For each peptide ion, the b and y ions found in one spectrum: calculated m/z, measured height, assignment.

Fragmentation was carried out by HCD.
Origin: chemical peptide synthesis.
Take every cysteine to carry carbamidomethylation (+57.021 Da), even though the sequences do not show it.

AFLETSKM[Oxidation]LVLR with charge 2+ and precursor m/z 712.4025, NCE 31
    175.119[300] = y1
    219.113[1000] = b2
    288.203[130] = y2
    332.197[380] = b3
    387.271[120] = y3
    461.239[150] = b4
    482.286[200] = y8^2
    500.355[100] = y4
    546.808[280] = y9^2
    603.350[760] = y10^2
    647.391[170] = y5
    676.884[240] = y11^2
    775.486[170] = y6
    862.518[390] = y7
    963.566[620] = y8
    1092.608[490] = y9
    1136.602[40] = b10
    1205.692[220] = y10
    1249.686[50] = b11

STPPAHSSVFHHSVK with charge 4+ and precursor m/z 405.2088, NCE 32
    147.113[817] = y1
    189.087[1000] = b2
    235.640[200] = y4^2
    246.181[217] = y2
    304.169[250] = y5^2
    333.213[583] = y3
    377.703[200] = y6^2
    383.193[67] = b4
    388.868[233] = y10^3
    412.548[67] = y11^3
    427.238[67] = y7^2
    444.898[433] = y12^3
    470.272[867] = y4
    470.754[83] = y8^2
    477.249[217] = y13^3
    514.270[217] = y9^2
    582.799[567] = y10^2
    591.289[50] = b6
    607.331[533] = y5
    618.318[217] = y11^2
    666.844[350] = y12^2
    678.321[50] = b7
    754.399[433] = y6
    765.353[33] = b8
    853.468[133] = y7
    864.421[133] = b9
    940.500[183] = y8
    1027.532[383] = y9
    1164.591[50] = y10

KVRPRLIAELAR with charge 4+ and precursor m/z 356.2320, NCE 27
    175.119[250] = y1
    180.124[60] = y3^2
    246.156[1000] = y2
    288.536[10] = b7^3
    312.215[20] = b8^3
    319.216[10] = b5^2
    355.229[40] = b9^3
    359.240[630] = y3
    375.758[40] = b6^2
    431.942[290] = y11^3
    467.819[270] = b8^2
    488.283[180] = y4
    519.825[30] = y9^2
    532.340[500] = b9^2
    559.320[30] = y5
    588.882[10] = b10^2

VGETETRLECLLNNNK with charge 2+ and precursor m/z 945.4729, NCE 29
    147.113[50] = y1
    261.156[490] = y2
    375.199[480] = y3
    489.242[580] = y4
    588.272[120] = b10^2
    602.326[330] = y5
    687.862[240] = y11^2
    773.379[250] = b7
    802.907[490] = y13^2
    872.420[110] = b15^2
    875.440[140] = y7
    886.463[100] = b8
    895.939[100] = y15^2
    1015.505[500] = b9
    1175.536[290] = b10
    1288.620[550] = b11
    1401.704[1000] = b12
    1515.747[390] = b13
    1629.790[380] = b14

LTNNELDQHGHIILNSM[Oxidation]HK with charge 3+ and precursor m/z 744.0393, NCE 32
    147.113[87] = y1
    215.139[283] = b2
    284.172[174] = y2
    443.225[43] = b4
    572.267[87] = b5
    583.311[65] = y10^2
    630.292[130] = b11^2
    632.282[109] = y5
    651.840[87] = y11^2
    686.834[43] = b12^2
    715.870[109] = y12^2
    743.376[1000] = b13^2
    745.366[174] = y6
    773.383[217] = y13^2
    829.925[304] = y14^2
    858.450[217] = y7
    894.446[174] = y15^2
    951.468[196] = y16^2
    971.534[109] = y8
    1008.489[239] = y17^2
    1059.013[109] = y18^2
    1165.615[87] = y10

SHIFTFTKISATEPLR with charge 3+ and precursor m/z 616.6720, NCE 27
    175.119[90] = y1
    225.098[980] = b2
    338.182[500] = b3
    385.256[150] = y3
    443.753[40] = y8^2
    481.758[50] = b8^2
    485.251[80] = b4
    507.801[80] = y9^2
    514.298[100] = y4
    538.300[210] = b9^2
    558.325[60] = y10^2
    581.816[70] = b10^2
    586.298[70] = b5
    615.346[280] = y5
    617.335[620] = b11^2
    631.859[80] = y11^2
    667.859[20] = b12^2
    682.383[200] = y12^2
    686.383[280] = y6
    732.380[30] = b13^2
    733.367[100] = b6
    755.917[740] = y13^2
    773.415[1000] = y7
    780.906[20] = b14^2
    812.459[910] = y14^2
    834.414[200] = b7
    886.499[410] = y8
    962.509[100] = b8
    1014.594[70] = y9
    1115.642[40] = y10
    1262.710[20] = y11
    1363.758[20] = y12

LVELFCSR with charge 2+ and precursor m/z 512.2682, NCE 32
    175.119[40] = y1
    213.160[300] = b2
    262.151[50] = y2
    285.129[40] = y4^2
    342.202[110] = b3
    422.182[130] = y3
    569.250[310] = y4
    682.334[330] = y5
    811.377[1000] = y6
    910.445[110] = y7

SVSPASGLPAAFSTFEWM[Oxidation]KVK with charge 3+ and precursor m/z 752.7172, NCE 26
    147.113[61] = y1
    187.108[775] = b2
    246.181[41] = y2
    274.140[449] = b3
    374.276[41] = y3
    442.230[41] = b5
    492.255[41] = y7^2
    521.312[20] = y4
    529.262[20] = b6
    542.778[20] = y8^2
    586.283[41] = b7
    659.829[41] = y10^2
    695.347[41] = y11^2
    707.391[82] = y5
    779.392[1000] = y13^2
    835.934[122] = y14^2
    836.433[163] = y6
    864.445[469] = y15^2
    907.961[898] = y16^2
    943.479[510] = y17^2
    983.502[102] = y7
    992.006[816] = y18^2
    1035.522[531] = y19^2
    1084.550[41] = y8
    1085.563[20] = b12
    1171.582[82] = y9
    1172.595[61] = b13
    1318.650[61] = y10
    1389.687[20] = y11
    1557.777[184] = y13

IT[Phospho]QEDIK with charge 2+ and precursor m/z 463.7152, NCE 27
    147.113[270] = y1
    260.197[1000] = y2
    295.105[70] = b2
    375.224[90] = y3
    504.266[150] = y4
    632.325[370] = y5
    667.233[50] = b5
    813.339[200] = y6

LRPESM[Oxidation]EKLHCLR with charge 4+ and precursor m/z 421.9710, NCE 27
    175.119[194] = y1
    224.620[194] = y3^2
    248.648[97] = b4^2
    270.192[516] = b2
    288.203[226] = y2
    292.164[129] = b5^2
    293.150[161] = y4^2
    349.692[161] = y5^2
    365.681[65] = b6^2
    367.245[32] = b3
    368.188[97] = y8^3
    397.199[419] = y9^3
    413.217[355] = b10^3
    413.739[290] = y6^2
    448.234[1000] = y3
    466.560[129] = b11^3
    472.564[613] = y11^3
    478.261[548] = y7^2
    494.250[65] = b8^2
    496.288[677] = b4
    504.255[97] = b12^3
    524.598[484] = y12^3
    550.792[97] = b9^2
    551.778[355] = y8^2
    583.320[323] = b5
    585.293[387] = y4
    595.294[258] = y9^2
    619.322[226] = b10^2
    659.816[65] = y10^2
    698.377[226] = y5
    708.342[32] = y11^2
    730.355[65] = b6
    859.398[32] = b7